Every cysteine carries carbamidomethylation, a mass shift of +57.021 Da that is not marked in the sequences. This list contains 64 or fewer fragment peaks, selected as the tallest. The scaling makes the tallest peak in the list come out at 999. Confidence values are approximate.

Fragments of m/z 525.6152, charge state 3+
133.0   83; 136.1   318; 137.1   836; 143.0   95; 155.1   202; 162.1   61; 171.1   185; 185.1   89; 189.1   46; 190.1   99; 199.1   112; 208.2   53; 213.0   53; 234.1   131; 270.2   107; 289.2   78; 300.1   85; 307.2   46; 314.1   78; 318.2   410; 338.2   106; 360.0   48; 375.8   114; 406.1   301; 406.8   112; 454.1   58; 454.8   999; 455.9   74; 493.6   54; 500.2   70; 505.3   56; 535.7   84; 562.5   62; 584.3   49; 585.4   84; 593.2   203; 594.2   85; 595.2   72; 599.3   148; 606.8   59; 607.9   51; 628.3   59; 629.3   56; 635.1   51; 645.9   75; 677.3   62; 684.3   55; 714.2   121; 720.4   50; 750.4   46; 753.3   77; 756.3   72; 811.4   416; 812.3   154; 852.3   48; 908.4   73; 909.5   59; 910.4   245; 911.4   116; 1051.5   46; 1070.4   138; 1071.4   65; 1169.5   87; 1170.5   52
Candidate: K[Label:13C(6)15N(2)]AVVVCPK[Label:13C(6)15N(2)]DEDYK[Label:13C(6)15N(2)], 99%
Modified residues: a heavy SILAC label on K1, a heavy SILAC label on K8 and a heavy SILAC label on K13 | Monoisotopic mass: 1573.8236 Da | Mass error: +0.1 ppm | Bond coverage: 8 of 12 | Source protein: Heterogeneous nuclear ribonucleoprotein U (HNRNPU, Q00839) | Protein positions: 602-614 | Organism: Homo sapiens
Matched peaks: 155.1 [y1+], 318.2 [y2+], 677.3 [y5+], 910.4 [y7+], 1070.4 [y8+], 535.7 [y8++], 1169.5 [y9+], 585.4 [y9++], 684.3 [y11++], 208.2 [b2+], 307.2 [b3+], 406.1 [b4+], 505.3 [b5+], 137.1 [y1-H2O+], 300.1 [y2-H2O+], 190.1 [b2-H2O+], 289.2 [b3-H2O+], 136.1 [imm. Y], 911.4 [y7+ isotope], 1071.4 [y8+ isotope], 1170.5 [y9+ isotope]

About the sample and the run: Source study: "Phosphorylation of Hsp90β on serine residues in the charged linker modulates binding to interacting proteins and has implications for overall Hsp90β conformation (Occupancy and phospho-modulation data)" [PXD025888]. Organism(s): Homo sapiens. Instrument | Orbitrap Fusion. MS2 resolution: low (0.5 m/z tolerance).